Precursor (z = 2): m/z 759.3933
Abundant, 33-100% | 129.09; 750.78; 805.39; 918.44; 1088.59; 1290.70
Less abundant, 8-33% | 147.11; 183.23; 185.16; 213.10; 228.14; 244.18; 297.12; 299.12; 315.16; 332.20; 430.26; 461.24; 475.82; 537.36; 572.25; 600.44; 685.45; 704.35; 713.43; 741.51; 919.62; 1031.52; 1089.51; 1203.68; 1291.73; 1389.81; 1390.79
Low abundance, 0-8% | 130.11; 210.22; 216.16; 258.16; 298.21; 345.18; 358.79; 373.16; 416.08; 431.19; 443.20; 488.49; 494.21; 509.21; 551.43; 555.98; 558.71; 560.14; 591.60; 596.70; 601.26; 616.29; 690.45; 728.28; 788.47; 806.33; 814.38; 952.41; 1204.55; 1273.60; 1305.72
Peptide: KVSDGIITNEEGQK
Match probability: 99%
Modifications: none | Molecular formula: C63H108N18O25 | Theoretical neutral mass: 1516.7733 Da | Intensity explained: 74% | Bonds covered: 11 of 13 | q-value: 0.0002
Ion assignments: y1 147.11, y3 332.20, y4 461.24, y6 704.35, y7 805.39, y8 918.44, y9 1031.52, y10 1088.59, y11 1203.68, y12 1290.70, y13 1389.81, b2 228.14, b4 430.26, b6 600.44, b7 713.43, b8 814.38, y1-H2O 129.09, y2-NH3 258.16, y4-H2O 443.20, y5-H2O 572.25, y7-NH3 788.47, y12-NH3 1273.60, b2-H2O 210.22, b3-H2O 297.12, a7 685.45, b3 or y3-NH3 315.16, p-H2O^2+ 750.78, b4 M+1 431.19, b6 M+1 601.26, y7 M+1 806.33, y8 M+1 919.62, y10 M+1 1089.51, y11 M+1 1204.55, y12 M+1 1291.73, y13 M+1 1390.79

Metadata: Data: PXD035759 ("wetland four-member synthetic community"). Recorded for this sample: organism: Ruminiclostridium cellulolyticum + Desulfovibrio vulgaris + Methanospirillum hungatei + Methanosaeta concilii; strain: H10 + Hildenborough + JF-1 + GP6; material: cells (quad-culture cell pellet); medium: modified VM medium with 10 g/L cellulose. The digest was prepared with trypsin. Measured on LTQ Orbitrap Elite (HCD). Fragment masses are of low resolution, good to about 0.5 m/z.